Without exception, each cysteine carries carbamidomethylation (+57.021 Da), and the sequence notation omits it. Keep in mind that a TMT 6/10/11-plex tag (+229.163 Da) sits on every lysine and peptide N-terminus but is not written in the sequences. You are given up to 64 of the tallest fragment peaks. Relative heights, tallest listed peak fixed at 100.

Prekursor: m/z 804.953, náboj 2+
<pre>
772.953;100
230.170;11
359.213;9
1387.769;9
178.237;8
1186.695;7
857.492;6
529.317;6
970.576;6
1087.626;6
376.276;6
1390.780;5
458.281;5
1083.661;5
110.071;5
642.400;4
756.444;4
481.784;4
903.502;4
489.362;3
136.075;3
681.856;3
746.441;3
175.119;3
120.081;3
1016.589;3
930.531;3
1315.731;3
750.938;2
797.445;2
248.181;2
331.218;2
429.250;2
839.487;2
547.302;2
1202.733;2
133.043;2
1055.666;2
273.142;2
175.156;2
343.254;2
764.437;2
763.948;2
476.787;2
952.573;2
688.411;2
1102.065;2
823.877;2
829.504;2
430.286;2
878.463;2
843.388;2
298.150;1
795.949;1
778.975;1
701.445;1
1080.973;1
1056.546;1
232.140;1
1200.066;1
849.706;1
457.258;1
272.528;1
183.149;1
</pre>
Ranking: {"EVALNTIIFM[Oxidation]GR": "99%"}
Intensity explained: 66%
Cleavages seen: 10 of 11
Source protein: Antithrombin-III (SERPINC1, P41361)
Protein's organism: Bos taurus
Precursor neutral mass: 1607.891 Da
Order not fixed by the main ion series: F9-M10
Peaks accounted for: 120.081 imm. F, 175.119 y1, 230.170 cleaved tag, 232.140 y2, 331.218 a1, 359.213 b1, 430.286 a2, 458.281 b2, 529.317 b3, 642.400 b4, 688.411 y6-64, 756.444 b5, 772.953 parent-64^2, 795.949 parent-18^2, 839.487 b6-18, 857.492 b6, 903.502 y8-64, 952.573 b7-18, 970.576 b7, 1016.589 y9-64, 1055.666 a8, 1083.661 b8, 1087.626 y10-64, 1186.695 y11-64

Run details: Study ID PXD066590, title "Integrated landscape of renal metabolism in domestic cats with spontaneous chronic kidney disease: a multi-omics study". The sample analysed here came from Felis catus. Conditions of this sample: material: kidney medulla. Proteolysis was carried out with trypsin. Data were collected on Orbitrap Fusion Lumos.